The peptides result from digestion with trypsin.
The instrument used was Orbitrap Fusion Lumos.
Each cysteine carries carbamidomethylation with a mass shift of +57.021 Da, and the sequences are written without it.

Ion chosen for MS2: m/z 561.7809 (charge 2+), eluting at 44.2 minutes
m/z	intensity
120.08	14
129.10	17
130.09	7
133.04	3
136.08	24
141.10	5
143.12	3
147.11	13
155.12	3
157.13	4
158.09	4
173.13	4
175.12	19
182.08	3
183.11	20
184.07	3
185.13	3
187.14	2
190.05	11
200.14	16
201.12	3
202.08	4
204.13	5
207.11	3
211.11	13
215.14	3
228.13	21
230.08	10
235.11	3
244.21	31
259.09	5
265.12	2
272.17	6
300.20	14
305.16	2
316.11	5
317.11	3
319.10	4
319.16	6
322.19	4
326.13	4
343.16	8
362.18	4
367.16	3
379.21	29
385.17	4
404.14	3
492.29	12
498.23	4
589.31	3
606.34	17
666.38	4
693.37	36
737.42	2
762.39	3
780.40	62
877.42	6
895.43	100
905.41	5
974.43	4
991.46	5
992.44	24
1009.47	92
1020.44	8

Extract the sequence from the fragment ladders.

Precursor m/z 561.7809, charge 2+, neutral mass 1121.547 Da.

y-ion series, C-terminus onward, starting at 19.018 (water plus a proton):
y1 175.12: +156.10 = R
y2 322.19: +147.07 = F
y3 379.21: +57.02 = G
y4 492.29: +113.08 = L/I
y5 606.34: +114.05 = N
y6 693.37: +87.03 = S
y7 780.40: +87.03 = S
y8 895.43: +115.03 = D
y9 1009.47: +114.04 = N
From the end of the y ladder to the whole peptide (MH+): 113.08 = L/I

From the N-terminus, the b series, with one proton (1.007) as its origin:
b2 228.13: +227.12 = a mass that would fit A + R, or L/I + N, or Q + V
b3 343.16: +115.03 = D

The assignment is INDSSNLGFR, and calculation gives its mass as 1121.547 Da. Telling L from I takes more than these masses.

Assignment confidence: 99%
Assigned peaks: 895.43: y8; 1009.47: y9; 780.40: y7; 693.37: y6; 379.21: y3; 992.44: y9-NH3; 228.13: b2; 175.12: y1; 606.34: y5; 200.14: a2; 120.08: immonium F; 211.11: b2-NH3; 492.29: y4; 230.08: internal-ND; 343.16: b3; 877.42: y8-H2O; 991.46: y9-H2O; 202.08: internal-SN; 158.09: y1-NH3; 322.19: y2; 362.18: y3-NH3; 326.13: b3-NH3; 184.07: internal-SN-H2O; 762.39: y7-H2O; 589.31: y5-NH3; 317.11: internal-NDS; 404.14: internal-NDSS; 305.16: y2-NH3